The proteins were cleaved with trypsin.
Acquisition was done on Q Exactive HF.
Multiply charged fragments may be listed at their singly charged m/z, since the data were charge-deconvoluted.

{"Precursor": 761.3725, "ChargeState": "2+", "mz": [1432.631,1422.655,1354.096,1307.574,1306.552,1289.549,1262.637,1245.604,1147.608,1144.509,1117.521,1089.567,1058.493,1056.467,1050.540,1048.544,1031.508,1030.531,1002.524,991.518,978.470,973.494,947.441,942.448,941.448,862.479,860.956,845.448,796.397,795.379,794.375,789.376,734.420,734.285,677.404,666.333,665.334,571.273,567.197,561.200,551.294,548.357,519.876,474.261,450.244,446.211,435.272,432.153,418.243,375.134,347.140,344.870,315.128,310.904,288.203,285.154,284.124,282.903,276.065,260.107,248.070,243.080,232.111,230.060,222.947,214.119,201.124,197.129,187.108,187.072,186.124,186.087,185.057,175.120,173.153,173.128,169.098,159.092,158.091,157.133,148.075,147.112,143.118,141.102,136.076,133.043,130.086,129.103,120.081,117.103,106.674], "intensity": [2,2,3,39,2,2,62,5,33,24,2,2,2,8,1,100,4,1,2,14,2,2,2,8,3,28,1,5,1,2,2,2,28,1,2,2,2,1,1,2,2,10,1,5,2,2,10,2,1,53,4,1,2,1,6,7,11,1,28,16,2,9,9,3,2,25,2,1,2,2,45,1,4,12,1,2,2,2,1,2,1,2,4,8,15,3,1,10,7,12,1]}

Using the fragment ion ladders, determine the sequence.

Precursor m/z 761.3725, charge 2+, neutral mass 1520.730 Da.

From the C-terminus, the y series, with water plus one proton (19.018) as its origin:
y1 175.120: +156.102 = R
y2 288.203: +113.083 = L/I
y3 435.272: +147.069 = F
y4 548.357: +113.085 = L/I
y5 677.404: +129.047 = E
y6 734.420: +57.016 = G
y7 862.479: +128.059 = Q
y8 991.518: +129.039 = E
y9 1048.544: +57.026 = G
y10 1147.608: +99.064 = V
y11 1262.637: +115.029 = D
y12 1422.655: +160.018 = C(+57.02)
MH+ minus the last y ion: 99.08 = V

b ions: N-terminus first, starting mass one proton (1.007):
b2 260.107: +259.100 = maybe C(+57.02) + V, or M + Q; order not shown
b3 375.134: +115.027 = D

VC[+57.0215]DVGEQGELFLR matches; calculated mass 1520.729 Da. Caveat: nothing in these steps tells L from I.

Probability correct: 0.99
Peak identities: 120.081 [immonium F], 133.043 [immonium C(cam)], 158.091 [y1-17], 175.120 [y1], 186.087 [QG internal], 187.072 [GE internal], 232.111 [a2], 248.070 [C[+57.0215]D-28 internal], 260.107 [b2], 276.065 [C[+57.0215]D internal], 288.203 [y2], 315.128 [GEQ internal], 347.140 [a3], 375.134 [b3], 418.243 [y3-17], 432.153 [C[+57.0215]DVG internal], 435.272 [y3], 548.357 [y4], 677.404 [y5], 734.420 [y6], 845.448 [y7-17], 862.479 [y7], 991.518 [y8], 1030.531 [y9-18], 1031.508 [y9-17], 1048.544 [y9], 1147.608 [y10], 1245.604 [y11-17], 1262.637 [y11], 1422.655 [y12]